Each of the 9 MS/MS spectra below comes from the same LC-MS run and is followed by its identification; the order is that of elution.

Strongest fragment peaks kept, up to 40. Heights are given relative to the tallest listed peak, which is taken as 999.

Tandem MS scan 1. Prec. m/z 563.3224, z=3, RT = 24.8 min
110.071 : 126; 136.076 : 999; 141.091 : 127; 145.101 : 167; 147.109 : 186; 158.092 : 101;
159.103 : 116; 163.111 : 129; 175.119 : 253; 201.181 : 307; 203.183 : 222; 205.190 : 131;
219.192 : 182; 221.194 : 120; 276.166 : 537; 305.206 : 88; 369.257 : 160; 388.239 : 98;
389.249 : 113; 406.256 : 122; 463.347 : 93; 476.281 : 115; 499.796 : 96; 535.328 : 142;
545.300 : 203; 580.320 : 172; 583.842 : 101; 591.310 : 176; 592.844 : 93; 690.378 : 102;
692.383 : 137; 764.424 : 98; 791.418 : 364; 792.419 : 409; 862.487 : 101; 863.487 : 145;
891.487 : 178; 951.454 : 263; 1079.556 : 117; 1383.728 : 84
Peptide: (itraq8)-K(itraq8)C(cam)TVSVETR 0.99
Modifications: an iTRAQ 8-plex tag on the N-terminus, an iTRAQ 8-plex tag on K1 and carbamidomethylation on C2 | Precursor mass error: -5.6 ppm | Share of listed intensity explained: 30% | Observed mass: 1686.945 Da | Order not shown by the fragments: V6-E7
Labelled peaks: {"158.092": "y1-NH3", "175.119": "y1", "276.166": "y2", "369.257": "b1²⁺", "499.796": "b3²⁺", "583.842": "b5-H2O²⁺", "591.310": "y5", "592.844": "b5²⁺", "690.378": "y6", "791.418": "y7", "951.454": "y8"}

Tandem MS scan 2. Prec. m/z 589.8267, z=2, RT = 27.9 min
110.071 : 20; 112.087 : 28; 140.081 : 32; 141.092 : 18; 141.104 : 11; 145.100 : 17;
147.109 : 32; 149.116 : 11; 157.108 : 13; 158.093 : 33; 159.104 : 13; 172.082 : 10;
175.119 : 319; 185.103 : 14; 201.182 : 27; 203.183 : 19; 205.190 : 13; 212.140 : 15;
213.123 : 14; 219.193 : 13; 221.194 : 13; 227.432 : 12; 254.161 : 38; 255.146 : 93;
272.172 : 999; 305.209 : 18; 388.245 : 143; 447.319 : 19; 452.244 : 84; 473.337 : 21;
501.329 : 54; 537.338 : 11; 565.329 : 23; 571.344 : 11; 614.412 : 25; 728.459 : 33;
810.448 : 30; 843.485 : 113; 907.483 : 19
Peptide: (itraq8)-M(ox)IINDPR 0.90
Modifications: an iTRAQ 8-plex tag on the N-terminus and oxidation on M1 | Precursor mass error: -3.7 ppm | Share of listed intensity explained: 78% | Observed mass: 1177.639 Da | Order not shown by the fragments: I3-D5
Labelled peaks: {"112.087": "Imm-R-NH3", "157.108": "y1-H2O", "158.093": "y1-NH3", "175.119": "y1", "254.161": "y2-H2O", "255.146": "y2-NH3", "272.172": "y2", "452.244": "b1", "501.329": "b2-CH4SO", "537.338": "a2", "565.329": "b2", "614.412": "b3-CH4SO", "728.459": "b4-CH4SO", "843.485": "b5-CH4SO", "907.483": "b5"}

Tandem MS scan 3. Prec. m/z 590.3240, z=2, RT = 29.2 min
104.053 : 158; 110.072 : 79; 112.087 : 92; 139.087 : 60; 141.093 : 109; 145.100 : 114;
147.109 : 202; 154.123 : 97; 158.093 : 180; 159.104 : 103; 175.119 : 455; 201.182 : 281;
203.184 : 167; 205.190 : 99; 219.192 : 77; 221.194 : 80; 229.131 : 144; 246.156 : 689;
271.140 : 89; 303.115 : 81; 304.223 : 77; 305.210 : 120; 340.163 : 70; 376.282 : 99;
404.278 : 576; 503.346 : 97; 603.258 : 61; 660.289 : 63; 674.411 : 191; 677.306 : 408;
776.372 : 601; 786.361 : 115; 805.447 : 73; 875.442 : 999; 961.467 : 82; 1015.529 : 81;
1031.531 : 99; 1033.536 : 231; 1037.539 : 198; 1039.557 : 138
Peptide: (itraq8)-VVGNMEAR 0.99
Modifications: an iTRAQ 8-plex tag on the N-terminus | Precursor mass error: -4.2 ppm | Share of listed intensity explained: 53% | Observed mass: 1178.633 Da | Order not shown by the fragments: G3-N4
Labelled peaks: {"104.053": "Imm-M", "112.087": "Imm-R-NH3", "158.093": "y1-NH3", "175.119": "y1", "229.131": "y2-NH3", "246.156": "y2", "271.140": "int VGN", "305.210": "cleaved tag", "376.282": "a1", "404.278": "b1", "503.346": "b2", "603.258": "y5-NH3", "660.289": "y6-NH3", "674.411": "b4", "677.306": "y6", "776.372": "y7", "805.447": "b5"}

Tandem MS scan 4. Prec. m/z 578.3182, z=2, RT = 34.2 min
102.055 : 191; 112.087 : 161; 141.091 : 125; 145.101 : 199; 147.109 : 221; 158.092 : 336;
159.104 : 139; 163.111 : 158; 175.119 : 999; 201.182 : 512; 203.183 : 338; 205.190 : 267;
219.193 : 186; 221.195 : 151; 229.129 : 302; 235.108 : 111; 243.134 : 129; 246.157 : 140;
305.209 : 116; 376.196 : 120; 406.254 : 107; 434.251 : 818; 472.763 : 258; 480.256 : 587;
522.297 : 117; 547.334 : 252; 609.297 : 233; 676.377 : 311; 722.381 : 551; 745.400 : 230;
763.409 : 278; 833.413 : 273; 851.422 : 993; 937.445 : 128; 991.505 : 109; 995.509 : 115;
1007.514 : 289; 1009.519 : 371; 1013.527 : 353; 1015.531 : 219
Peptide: (itraq8)-EIESFAR 0.99
Modifications: an iTRAQ 8-plex tag on the N-terminus | Precursor mass error: -1.7 ppm | Share of listed intensity explained: 51% | Observed mass: 1154.622 Da | Order not shown by the fragments: none
Labelled peaks: {"102.055": "Imm-E", "112.087": "Imm-R-NH3", "158.092": "y1-NH3", "175.119": "y1", "229.129": "y2-NH3", "235.108": "int SF", "243.134": "int IE", "246.157": "y2", "376.196": "y3-NH3", "406.254": "a1", "434.251": "b1", "480.256": "y4", "547.334": "b2", "609.297": "y5", "676.377": "b3", "722.381": "y6", "745.400": "b4-H2O", "763.409": "b4"}

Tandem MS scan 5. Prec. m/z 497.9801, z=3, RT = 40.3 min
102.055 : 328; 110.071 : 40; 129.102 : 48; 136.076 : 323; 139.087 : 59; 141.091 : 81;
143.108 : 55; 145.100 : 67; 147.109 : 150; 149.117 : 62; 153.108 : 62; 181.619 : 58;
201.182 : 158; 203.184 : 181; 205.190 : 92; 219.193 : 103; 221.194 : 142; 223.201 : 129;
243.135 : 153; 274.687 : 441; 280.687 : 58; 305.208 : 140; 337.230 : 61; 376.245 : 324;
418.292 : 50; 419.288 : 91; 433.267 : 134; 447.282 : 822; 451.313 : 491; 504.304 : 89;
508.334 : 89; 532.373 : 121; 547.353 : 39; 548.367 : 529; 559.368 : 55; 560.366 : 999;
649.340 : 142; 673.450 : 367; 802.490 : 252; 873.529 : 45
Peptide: (itraq8)-AAILEAAPK(itraq8) 0.99
Modifications: an iTRAQ 8-plex tag on the N-terminus and an iTRAQ 8-plex tag on K9 | Precursor mass error: -6.5 ppm | Share of listed intensity explained: 65% | Observed mass: 1490.918 Da | Order not shown by the fragments: none
Labelled peaks: {"102.055": "Imm-E", "274.687": "y2²⁺", "305.208": "cleaved tag", "376.245": "b1", "419.288": "a2", "447.282": "b2", "451.313": "y1", "532.373": "a3", "548.367": "y2", "560.366": "b3", "673.450": "b4", "802.490": "b5", "873.529": "b6"}

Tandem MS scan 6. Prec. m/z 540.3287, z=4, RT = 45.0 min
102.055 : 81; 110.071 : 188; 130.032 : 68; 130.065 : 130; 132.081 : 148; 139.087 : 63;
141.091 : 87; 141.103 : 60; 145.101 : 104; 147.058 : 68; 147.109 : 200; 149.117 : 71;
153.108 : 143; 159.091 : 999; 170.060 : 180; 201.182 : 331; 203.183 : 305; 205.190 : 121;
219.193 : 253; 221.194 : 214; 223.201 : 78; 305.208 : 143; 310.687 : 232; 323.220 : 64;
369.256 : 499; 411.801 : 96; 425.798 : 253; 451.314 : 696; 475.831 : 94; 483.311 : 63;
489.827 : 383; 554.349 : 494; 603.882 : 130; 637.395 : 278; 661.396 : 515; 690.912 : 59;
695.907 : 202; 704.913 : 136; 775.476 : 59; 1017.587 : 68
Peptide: (itraq8)-K(itraq8)LQEVDSLWK(itraq8) 0.99
Modifications: an iTRAQ 8-plex tag on the N-terminus, an iTRAQ 8-plex tag on K1 and an iTRAQ 8-plex tag on K10 | Precursor mass error: -3.2 ppm | Share of listed intensity explained: 60% | Observed mass: 2157.286 Da | Order not shown by the fragments: none
Labelled peaks: {"102.055": "Imm-E", "159.091": "Imm-W", "305.208": "cleaved tag", "310.687": "y2-NH3²⁺", "369.256": "b1²⁺", "425.798": "b2²⁺", "451.314": "y1", "489.827": "b3²⁺", "554.349": "b4²⁺", "603.882": "b5²⁺", "637.395": "y2", "661.396": "b6²⁺", "695.907": "b7-H2O²⁺", "704.913": "b7²⁺"}

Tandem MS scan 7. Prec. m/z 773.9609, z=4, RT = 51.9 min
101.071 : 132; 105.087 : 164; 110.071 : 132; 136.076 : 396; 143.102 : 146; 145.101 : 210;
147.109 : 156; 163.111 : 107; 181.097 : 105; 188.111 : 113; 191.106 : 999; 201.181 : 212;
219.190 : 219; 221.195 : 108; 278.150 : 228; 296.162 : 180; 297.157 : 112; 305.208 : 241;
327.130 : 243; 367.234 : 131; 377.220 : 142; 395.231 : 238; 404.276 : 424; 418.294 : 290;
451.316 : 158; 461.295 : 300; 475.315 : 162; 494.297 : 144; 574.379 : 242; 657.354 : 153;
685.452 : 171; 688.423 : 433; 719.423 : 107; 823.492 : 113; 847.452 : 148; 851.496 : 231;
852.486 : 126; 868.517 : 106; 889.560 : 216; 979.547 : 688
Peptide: (itraq8)-IGPILDNSTLQSEVK(itraq8)PVLEK(itraq8) 0.90
Modifications: an iTRAQ 8-plex tag on the N-terminus, an iTRAQ 8-plex tag on K15 and an iTRAQ 8-plex tag on K20 | Precursor mass error: -3.7 ppm | Share of listed intensity explained: 13% | Observed mass: 3091.814 Da | Order not shown by the fragments: P3-I4, L5-K15, P16-E19
Labelled peaks: {"101.071": "Imm-Q", "418.294": "b1", "451.316": "y1", "475.315": "b2", "685.452": "b4", "889.560": "y5"}

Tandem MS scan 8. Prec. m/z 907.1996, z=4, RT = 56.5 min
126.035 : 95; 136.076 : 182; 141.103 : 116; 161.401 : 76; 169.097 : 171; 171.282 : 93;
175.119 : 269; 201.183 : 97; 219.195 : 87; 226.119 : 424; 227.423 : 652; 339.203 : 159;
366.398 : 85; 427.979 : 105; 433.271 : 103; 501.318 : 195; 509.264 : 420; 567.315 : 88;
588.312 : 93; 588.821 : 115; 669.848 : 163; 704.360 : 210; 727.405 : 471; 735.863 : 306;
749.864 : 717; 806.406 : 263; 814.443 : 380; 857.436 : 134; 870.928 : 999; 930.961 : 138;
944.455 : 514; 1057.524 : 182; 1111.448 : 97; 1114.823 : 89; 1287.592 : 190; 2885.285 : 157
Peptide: (itraq8)-QFRPPMGGYC(cam)LEFPAGLIDDNESPEAAALR 0.90
Modifications: an iTRAQ 8-plex tag on the N-terminus and carbamidomethylation on C10 | Precursor mass error: +1.2 ppm | Share of listed intensity explained: 66% | Observed mass: 3624.769 Da | Order not shown by the fragments: F2-G8, P14-I18, N21-E22, P24-E25, A26-L29
Labelled peaks: {"136.076": "Imm-Y", "141.103": "int PA-CO", "169.097": "int PA", "175.119": "y1", "226.119": "int PAG", "339.203": "int PAGL", "433.271": "b1", "501.318": "y5", "567.315": "int PAGLID", "588.312": "b8²⁺", "669.848": "b9²⁺", "727.405": "y7", "749.864": "b10²⁺", "806.406": "b11²⁺", "814.443": "y8", "870.928": "b12²⁺", "944.455": "b13²⁺", "1057.524": "y10", "1287.592": "y12"}

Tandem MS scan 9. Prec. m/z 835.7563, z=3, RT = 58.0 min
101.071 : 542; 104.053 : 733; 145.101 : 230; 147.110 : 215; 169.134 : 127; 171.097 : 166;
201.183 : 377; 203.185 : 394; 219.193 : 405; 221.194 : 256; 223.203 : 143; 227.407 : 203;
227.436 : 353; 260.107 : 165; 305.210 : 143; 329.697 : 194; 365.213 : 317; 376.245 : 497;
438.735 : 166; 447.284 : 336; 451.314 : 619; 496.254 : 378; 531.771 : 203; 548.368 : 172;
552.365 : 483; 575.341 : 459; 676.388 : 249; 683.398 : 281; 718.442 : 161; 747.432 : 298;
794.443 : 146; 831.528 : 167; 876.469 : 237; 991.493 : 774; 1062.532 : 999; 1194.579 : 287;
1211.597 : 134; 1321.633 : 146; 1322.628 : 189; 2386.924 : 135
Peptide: (itraq8)-AAQTAEDAMQIMEQMTK(itraq8) 0.99
Modifications: an iTRAQ 8-plex tag on the N-terminus and an iTRAQ 8-plex tag on K17 | Precursor mass error: -2.5 ppm | Share of listed intensity explained: 58% | Observed mass: 2504.247 Da | Order not shown by the fragments: M9-Q10, I11-Q14
Labelled peaks: {"101.071": "Imm-Q", "104.053": "Imm-M", "260.107": "int MQ", "305.210": "cleaved tag", "376.245": "b1", "447.284": "b2", "451.314": "y1", "552.365": "y2", "575.341": "b3", "676.388": "b4", "683.398": "y3", "747.432": "b5", "794.443": "y4-NH3", "876.469": "b6", "991.493": "b7", "1062.532": "b8", "1321.633": "b10", "1322.628": "b10 isotope"}

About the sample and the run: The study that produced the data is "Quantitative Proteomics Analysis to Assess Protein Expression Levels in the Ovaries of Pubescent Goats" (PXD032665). Origin (species): Capra hircus. Conditions of this sample: strain: Anhui white goat; material: ovary; itraq mix: prepubertal and pubertal ovaries. For digestion, trypsin was used. The instrument used was Q Exactive HF.